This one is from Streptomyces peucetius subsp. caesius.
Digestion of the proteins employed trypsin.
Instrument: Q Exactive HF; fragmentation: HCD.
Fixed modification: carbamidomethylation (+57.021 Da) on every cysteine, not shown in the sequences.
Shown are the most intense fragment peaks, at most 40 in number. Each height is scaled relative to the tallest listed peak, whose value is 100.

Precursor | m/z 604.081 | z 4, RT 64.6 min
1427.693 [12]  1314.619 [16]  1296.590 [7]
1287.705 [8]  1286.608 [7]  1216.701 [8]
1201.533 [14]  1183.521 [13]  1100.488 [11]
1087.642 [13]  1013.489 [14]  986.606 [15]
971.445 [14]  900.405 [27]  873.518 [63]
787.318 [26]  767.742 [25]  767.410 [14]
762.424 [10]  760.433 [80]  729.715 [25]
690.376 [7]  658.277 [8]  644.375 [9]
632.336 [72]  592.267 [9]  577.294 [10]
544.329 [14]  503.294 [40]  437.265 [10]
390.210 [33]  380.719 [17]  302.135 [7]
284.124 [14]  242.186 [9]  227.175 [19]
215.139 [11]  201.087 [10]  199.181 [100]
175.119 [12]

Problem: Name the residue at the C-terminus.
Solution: The residue is arginine (R).

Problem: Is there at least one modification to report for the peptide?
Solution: Modifications to report: none.

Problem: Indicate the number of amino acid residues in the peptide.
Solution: Number of residues: 21.

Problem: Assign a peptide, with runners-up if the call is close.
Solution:
#1 IIEDREQEIAETIIKELGGTR (0.99)

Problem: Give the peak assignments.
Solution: y(1) 175.119 | a(2) 199.181 | int AE 201.087 | int TI 215.139 | b(2) 227.175 | int IK 242.186 | int AET-18 284.124 | int AET 302.135 | y(7)^2+ 380.719 | y(4) 390.210 | y(8)^2+ 437.265 | y(5) 503.294 | y(10)^2+ 544.329 | y(6) 632.336 | y(12)^2+ 644.375 | y(19)^3+ 729.715 | y(7) 760.433 | y(20)^3+ 767.410 | y(20)^3+ 13C 767.742 | y(8) 873.518 | y(9) 986.606 | b(8) 1013.489 | y(10) 1087.642 | y(11) 1216.701 | b(12) 1427.693

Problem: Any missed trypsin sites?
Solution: 2, located after R5 and K15.

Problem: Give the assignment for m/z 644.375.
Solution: The peak at m/z 644.375 is y(12)^2+: the last 12 residues (AETIIKELGGTR), charge 2+.